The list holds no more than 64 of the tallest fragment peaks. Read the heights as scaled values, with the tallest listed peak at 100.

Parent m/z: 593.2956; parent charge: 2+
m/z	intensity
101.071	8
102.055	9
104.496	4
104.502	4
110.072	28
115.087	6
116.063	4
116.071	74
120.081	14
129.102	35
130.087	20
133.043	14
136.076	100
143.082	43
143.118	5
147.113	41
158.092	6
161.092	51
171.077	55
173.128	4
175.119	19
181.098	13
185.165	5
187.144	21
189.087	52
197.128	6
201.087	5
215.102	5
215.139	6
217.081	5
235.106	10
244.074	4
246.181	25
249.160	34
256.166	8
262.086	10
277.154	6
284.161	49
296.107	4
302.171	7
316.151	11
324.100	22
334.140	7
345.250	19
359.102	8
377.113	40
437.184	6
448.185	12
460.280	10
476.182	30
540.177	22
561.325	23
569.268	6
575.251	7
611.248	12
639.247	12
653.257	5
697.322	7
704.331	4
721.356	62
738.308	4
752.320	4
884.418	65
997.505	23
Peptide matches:
  STLYC(+57.02)TDVVK - 99%
Modifications: carbamidomethylation on C5; Calculated mass: 1184.5747 Da; Error: +1.6 ppm; Cleavages seen: 8 of 9; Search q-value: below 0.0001; Species: Bordetella bronchiseptica
Identified fragments:
101.071	8	n/a
102.055	9	n/a
104.496	4	n/a
104.502	4	n/a
110.072	28	n/a
115.087	6	n/a
116.063	4	n/a
116.071	74	n/a
120.081	14	n/a
129.102	35	y1-H2O
130.087	20	y1-NH3
133.043	14	Imm-C(cam)
136.076	100	Imm-Y
143.082	43	n/a
143.118	5	n/a
147.113	41	y1
158.092	6	n/a
161.092	51	a2
171.077	55	b2-H2O
173.128	4	n/a
175.119	19	n/a
181.098	13	n/a
185.165	5	n/a
187.144	21	int. TL-CO
189.087	52	b2
197.128	6	int. TL-H2O
201.087	5	n/a
215.102	5	int. DV
215.139	6	int. TL
217.081	5	int. TD
235.106	10	n/a
244.074	4	int. C(+57.02)T-H2O
246.181	25	y2
249.160	34	int. LY-CO
256.166	8	n/a
262.086	10	int. C(+57.02)T
277.154	6	int. LY
284.161	49	b3-H2O
296.107	4	int. YC(+57.02)-CO
302.171	7	b3
316.151	11	int. TDV
324.100	22	int. YC(+57.02)
334.140	7	n/a
345.250	19	y3
359.102	8	int. C(+57.02)TD-H2O
377.113	40	int. C(+57.02)TD
437.184	6	int. LYC(+57.02)
448.185	12	n/a
460.280	10	y4
476.182	30	int. C(+57.02)TDV
540.177	22	int. YC(+57.02)TD
561.325	23	y5
569.268	6	n/a
575.251	7	n/a
611.248	12	n/a
639.247	12	n/a
653.257	5	n/a
697.322	7	n/a
704.331	4	y6-NH3
721.356	62	y6
738.308	4	n/a
752.320	4	n/a
884.418	65	y7
997.505	23	y8

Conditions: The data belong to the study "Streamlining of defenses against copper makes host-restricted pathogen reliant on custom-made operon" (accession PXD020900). The analysed material came from Bordetella bronchiseptica. Conditions of this sample: material: cells; medium: Stainer-Scholte medium. The peptides result from digestion with trypsin. Instrument of acquisition: Q Exactive.